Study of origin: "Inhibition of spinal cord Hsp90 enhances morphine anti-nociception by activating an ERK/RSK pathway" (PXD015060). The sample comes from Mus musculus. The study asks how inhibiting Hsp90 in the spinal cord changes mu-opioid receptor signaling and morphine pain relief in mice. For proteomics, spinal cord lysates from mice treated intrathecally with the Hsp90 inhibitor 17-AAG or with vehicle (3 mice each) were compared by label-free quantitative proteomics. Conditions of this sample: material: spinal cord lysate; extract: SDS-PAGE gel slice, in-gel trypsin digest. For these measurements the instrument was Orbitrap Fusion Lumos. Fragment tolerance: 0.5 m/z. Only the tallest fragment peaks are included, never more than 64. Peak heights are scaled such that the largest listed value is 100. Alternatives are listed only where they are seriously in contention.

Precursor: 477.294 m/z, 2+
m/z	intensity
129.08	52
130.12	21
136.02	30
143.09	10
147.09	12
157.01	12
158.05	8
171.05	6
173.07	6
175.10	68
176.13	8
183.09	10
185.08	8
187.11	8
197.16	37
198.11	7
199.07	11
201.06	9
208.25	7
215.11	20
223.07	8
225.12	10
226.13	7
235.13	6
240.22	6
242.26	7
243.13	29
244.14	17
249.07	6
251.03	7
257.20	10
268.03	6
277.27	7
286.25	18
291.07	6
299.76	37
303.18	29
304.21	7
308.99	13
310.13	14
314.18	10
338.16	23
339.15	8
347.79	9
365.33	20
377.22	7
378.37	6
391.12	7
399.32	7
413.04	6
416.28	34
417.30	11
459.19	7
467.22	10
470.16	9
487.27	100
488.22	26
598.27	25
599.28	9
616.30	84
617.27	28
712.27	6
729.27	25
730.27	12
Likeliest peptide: [Dehydrated]-ELLEAIKR, very strong
Modifications: dehydration on the N-terminus; Formula: C43H76N12O12; Theoretical neutral mass: 952.5706 Da; From protein: Superoxide dismutase [Mn], mitochondrial (Sod2, P09671); Residues: 116-123; Taxon: Mus musculus; Observed mass: 952.573 Da; Order taken from the database: E1-L2
Annotation: y1 = 175.10, y2 = 303.18, y3 = 416.28, y4 = 487.27, y5 = 616.30, y6 2+ = 365.33, b2 = 225.12, b3 = 338.16, b4 = 467.22, y1-H2O = 157.01, y3-NH3 = 399.32, a2 = 197.16, a3 = 310.13, y3 iso1 = 417.30, y4 iso1 = 488.22, y5 iso1 = 617.27